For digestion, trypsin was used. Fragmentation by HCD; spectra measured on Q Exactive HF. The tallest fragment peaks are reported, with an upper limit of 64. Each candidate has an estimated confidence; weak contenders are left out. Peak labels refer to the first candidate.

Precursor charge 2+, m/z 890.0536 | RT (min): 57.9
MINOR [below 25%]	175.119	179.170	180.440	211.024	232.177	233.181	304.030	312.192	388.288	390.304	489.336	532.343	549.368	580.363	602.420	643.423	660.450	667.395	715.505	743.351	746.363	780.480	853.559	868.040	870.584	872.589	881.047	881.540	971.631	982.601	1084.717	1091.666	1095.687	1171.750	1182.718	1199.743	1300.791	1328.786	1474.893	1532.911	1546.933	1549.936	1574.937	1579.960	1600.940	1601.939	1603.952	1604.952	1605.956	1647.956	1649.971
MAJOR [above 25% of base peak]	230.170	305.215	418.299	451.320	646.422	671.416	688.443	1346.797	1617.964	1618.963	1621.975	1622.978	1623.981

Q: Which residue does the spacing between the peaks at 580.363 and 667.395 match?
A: The spacing of 87.032 matches serine (S), whose residue mass is 87.032.

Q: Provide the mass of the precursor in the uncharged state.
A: 1778.093 Da, where the mass equals 2 times (m/z − 1.00728).

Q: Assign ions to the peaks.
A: 451.320 y1+ +K[TMTpro]; 580.363 y2+ +E; 667.395 y3+ +S; 780.480 y4+ +L; 1091.666 y7+ +PLT; 418.299 b1+ +[TMTpro]-L; 532.343 b2+ +N; 688.443 b3+ +R; 1199.743 b8+; 1328.786 b9+ +E; 671.416 b3-NH3+; 982.601 b6-NH3+; 1095.687 b7-NH3+; 1182.718 b8-NH3+; 390.304 a1+; 660.450 a3+; 1171.750 a8+; 1300.791 a9+; 881.047 precursor-H2O++; 312.192 internal PLT; 305.215 whole tag

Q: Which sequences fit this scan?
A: [TMTpro]-LNRPLTLSEK[TMTpro] (99%)

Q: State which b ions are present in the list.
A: b1, b2, b3, b8 and b9.

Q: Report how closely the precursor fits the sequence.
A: theoretical_mz=890.0528; error=+0.9 ppm.